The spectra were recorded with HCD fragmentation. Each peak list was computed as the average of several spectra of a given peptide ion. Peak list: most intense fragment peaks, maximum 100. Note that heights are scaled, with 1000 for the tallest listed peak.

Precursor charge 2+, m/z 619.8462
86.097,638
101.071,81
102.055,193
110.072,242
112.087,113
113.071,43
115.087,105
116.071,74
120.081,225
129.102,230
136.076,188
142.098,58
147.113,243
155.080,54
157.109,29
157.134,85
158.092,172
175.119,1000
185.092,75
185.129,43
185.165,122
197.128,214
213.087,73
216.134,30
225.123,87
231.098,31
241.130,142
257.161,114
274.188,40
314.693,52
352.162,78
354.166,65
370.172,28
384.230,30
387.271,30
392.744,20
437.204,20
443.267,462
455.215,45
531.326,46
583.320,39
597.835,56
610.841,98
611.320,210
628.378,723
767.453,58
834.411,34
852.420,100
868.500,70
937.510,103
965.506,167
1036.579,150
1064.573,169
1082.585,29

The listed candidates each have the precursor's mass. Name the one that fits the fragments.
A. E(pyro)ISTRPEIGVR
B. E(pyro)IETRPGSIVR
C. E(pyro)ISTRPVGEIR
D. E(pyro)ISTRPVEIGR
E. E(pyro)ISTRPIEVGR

Answer B: E(pyro)IETRPGSIVR. The matched b and y ions number 5 for A, 15 for B, 3 for C, 3 for D and 3 for E.

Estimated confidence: 0.99
Annotated peaks:
- 175.119: y1
- 274.188: y2
- 387.271: y3
- 531.326: y5
- 628.378: y6
- 314.693: y6²⁺
- 392.744: y7²⁺
- 443.267: y8²⁺
- 225.123: b2
- 354.166: b3
- 455.215: b4
- 611.320: b5
- 852.420: b8
- 965.506: b9
- 1064.573: b10
- 157.109: y1-H2O
- 158.092: y1-NH3
- 257.161: y2-NH3
- 767.453: y7-NH3
- 384.230: y7-NH3²⁺
- 868.500: y8-NH3
- 437.204: b4-H2O
- 834.411: b8-H2O
- 197.128: a2
- 583.320: a5
- 937.510: a9
- 1036.579: a10
- 610.841: prec-H2O²⁺
- 155.080: int. PG
- 213.087: int. ET-H2O
- 231.098: int. ET
- 86.097: immonium L/I
- 102.055: immonium E
- 112.087: immonium R-NH3